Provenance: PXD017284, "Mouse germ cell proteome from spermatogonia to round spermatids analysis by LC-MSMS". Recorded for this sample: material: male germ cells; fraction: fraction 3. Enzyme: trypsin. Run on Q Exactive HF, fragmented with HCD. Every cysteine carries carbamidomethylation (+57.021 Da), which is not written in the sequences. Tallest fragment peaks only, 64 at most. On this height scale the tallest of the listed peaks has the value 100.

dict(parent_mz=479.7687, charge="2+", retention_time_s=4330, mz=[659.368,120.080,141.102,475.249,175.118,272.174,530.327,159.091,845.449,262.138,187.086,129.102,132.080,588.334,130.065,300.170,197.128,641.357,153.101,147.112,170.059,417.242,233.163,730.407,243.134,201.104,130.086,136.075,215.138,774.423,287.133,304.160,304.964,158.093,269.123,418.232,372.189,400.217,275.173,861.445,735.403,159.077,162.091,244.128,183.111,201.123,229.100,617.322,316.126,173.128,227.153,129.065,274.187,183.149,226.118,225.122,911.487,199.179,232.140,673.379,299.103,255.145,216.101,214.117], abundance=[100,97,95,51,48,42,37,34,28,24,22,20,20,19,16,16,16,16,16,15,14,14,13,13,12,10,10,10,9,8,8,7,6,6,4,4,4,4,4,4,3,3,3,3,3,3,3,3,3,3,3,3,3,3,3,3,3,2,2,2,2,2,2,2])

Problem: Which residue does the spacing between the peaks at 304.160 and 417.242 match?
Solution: gap=113.082; residue=leucine or isoleucine (L/I); residue mass=113.084

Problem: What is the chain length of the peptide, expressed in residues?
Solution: Peptide length = 7 residues.

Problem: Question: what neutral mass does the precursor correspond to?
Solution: That works out to 957.523 Da: (m/z − 1.00728) × 2.

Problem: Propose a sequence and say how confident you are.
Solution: LWELLER 0.99

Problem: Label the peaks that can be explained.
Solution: 175.118 [y1], 304.160 [y2], 417.242 [y3], 530.327 [y4], 659.368 [y5], 845.449 [y6], 300.170 [b2], 158.093 [y1-NH3], 287.133 [y2-NH3], 400.217 [y3-NH3], 641.357 [y5-H2O], 272.174 [a2], 159.091 [Imm-W]

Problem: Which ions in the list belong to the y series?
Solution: y1, y2, y3, y4, y5 and y6.